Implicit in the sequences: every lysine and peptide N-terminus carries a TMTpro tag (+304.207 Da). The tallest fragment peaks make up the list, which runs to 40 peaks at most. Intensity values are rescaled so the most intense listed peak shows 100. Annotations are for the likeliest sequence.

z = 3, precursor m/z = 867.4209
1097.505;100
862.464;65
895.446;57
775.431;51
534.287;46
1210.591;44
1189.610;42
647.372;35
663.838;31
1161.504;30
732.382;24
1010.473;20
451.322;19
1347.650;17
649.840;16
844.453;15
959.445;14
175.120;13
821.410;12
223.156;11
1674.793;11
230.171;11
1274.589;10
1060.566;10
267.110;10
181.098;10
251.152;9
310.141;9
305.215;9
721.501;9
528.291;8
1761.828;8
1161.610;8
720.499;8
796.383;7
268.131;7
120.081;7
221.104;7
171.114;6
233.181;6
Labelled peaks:
175.120 y1
796.383 y8
959.445 y9
1161.504 y11
1274.589 y12
534.287 b2
647.372 b3
775.431 b4
862.464 b5
1060.566 b7
1189.610 b8
663.838 b9++
821.410 b12++
528.291 y6-CH4SO
732.382 y8-CH4SO
895.446 y9-CH4SO
1010.473 y10-CH4SO
1097.505 y11-CH4SO
1210.591 y12-CH4SO
1347.650 y13-CH4SO
1674.793 y16-CH4SO
1761.828 y17-CH4SO
844.453 b5-H2O
1161.610 a8
223.156 HI-CO internal
251.152 HI internal
267.110 EH internal
120.081 F immonium
305.215 intact tag
Candidate sequences:
1) NDLQSPTEHISDYGFGGVM(+15.99)GR [firm, 99%]
Elemental formula: C105[13C]7H171N29[15N]2O38S
Error: +4.3 ppm
Backbone bonds with an ion: 11 of 20
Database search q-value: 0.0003
Protein match: SLIT-ROBO Rho GTPase-activating protein 3 (Srgap3, Q812A2)
Position in protein: 833-853
Organism: Mus musculus
Precursor neutral mass: 2599.241 Da
Residues the ladder does not order: N1-D2, P6-T7, S11-D12, G14-G20

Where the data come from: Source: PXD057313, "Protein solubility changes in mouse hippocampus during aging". organism=Mus musculus. The sample: run type: fraction series; material: hippocampus; fraction: 40. Protease: trypsin. For these measurements the instrument was Orbitrap Exploris 480 and fragmentation was done by HCD.